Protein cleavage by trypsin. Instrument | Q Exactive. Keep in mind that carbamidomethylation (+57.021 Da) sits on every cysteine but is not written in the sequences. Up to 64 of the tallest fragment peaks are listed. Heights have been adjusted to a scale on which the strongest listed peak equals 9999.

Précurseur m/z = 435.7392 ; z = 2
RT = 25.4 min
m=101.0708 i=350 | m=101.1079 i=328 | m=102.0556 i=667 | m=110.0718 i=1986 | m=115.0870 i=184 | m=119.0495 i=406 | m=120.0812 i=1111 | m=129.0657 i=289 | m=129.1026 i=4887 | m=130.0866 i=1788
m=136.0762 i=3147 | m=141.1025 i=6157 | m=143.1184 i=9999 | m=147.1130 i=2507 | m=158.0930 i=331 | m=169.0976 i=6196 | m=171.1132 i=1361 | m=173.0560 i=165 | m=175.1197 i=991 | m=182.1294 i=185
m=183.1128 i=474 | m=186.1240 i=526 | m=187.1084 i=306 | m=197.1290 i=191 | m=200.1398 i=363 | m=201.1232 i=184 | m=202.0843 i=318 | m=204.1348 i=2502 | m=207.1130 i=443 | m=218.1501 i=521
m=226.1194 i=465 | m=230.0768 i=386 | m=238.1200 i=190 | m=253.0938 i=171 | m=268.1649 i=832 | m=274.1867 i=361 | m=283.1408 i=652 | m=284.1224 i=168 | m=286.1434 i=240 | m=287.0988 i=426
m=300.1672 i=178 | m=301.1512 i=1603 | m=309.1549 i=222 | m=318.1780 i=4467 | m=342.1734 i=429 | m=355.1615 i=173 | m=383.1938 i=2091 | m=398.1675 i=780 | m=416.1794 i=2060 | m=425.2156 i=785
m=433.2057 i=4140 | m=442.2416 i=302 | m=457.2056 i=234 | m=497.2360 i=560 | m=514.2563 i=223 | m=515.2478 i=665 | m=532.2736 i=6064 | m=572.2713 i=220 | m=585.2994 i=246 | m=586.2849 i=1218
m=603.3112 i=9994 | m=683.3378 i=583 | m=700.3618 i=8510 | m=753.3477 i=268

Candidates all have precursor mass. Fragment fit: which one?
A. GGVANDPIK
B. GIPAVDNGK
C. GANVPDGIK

Selected: B, GIPAVDNGK. The b and y ions that match come to 1 for A, 9 for B and 3 for C.

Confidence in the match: firm, 99%
Annotated peaks: 101.1079 -> immonium K, 129.1026 -> y1-H2O, 130.0866 -> y1-NH3, 141.1025 -> int(PA-CO), 143.1184 -> a2, 147.1130 -> y1, 169.0976 -> int(PA), 171.1132 -> b2, 186.1240 -> y2-H2O, 187.1084 -> y2-NH3, 202.0843 -> int(DN-CO), 204.1348 -> y2, 230.0768 -> int(DN), 268.1649 -> b3, 287.0988 -> int(DNG), 300.1672 -> y3-H2O, 301.1512 -> y3-NH3, 318.1780 -> y3, 342.1734 -> y7-NH3++, 383.1938 -> int(PAVD), 416.1794 -> y4-NH3, 433.2057 -> y4, 497.2360 -> int(PAVDN), 515.2478 -> y5-NH3, 532.2736 -> y5, 585.2994 -> y6-H2O, 586.2849 -> y6-NH3, 603.3112 -> y6, 683.3378 -> y7-NH3, 700.3618 -> y7